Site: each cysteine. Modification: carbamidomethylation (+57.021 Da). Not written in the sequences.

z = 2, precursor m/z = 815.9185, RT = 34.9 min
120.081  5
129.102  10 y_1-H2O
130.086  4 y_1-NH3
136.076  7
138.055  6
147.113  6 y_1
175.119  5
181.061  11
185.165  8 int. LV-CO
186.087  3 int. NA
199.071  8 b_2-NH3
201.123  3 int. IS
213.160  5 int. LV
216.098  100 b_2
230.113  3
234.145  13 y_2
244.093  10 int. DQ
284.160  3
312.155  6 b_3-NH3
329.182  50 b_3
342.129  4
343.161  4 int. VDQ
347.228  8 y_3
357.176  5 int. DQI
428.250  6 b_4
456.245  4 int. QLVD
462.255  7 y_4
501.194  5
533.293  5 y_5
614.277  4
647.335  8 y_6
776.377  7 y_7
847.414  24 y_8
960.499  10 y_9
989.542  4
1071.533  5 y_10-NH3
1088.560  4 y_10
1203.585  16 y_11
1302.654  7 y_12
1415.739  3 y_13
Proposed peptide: SQLVDQIAENADISK
Match probability: 0.99
Other contenders: -
Modifications: none
Bonds covered: 13 of 14
Organism: Aliivibrio salmonicida
Residues whose order the peaks leave open: S1-Q2

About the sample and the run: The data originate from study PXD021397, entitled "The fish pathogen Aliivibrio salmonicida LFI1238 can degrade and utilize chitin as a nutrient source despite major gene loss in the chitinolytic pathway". Taxonomy: Aliivibrio salmonicida LFI1238. Sample conditions: strain: LFI1238; medium: minimal medium with 1% beta-chitin as sole carbon source; time: mid-exponential phase. Peptides were generated by digestion with trypsin. The fragmentation method was HCD, and the measurements were made on Q Exactive.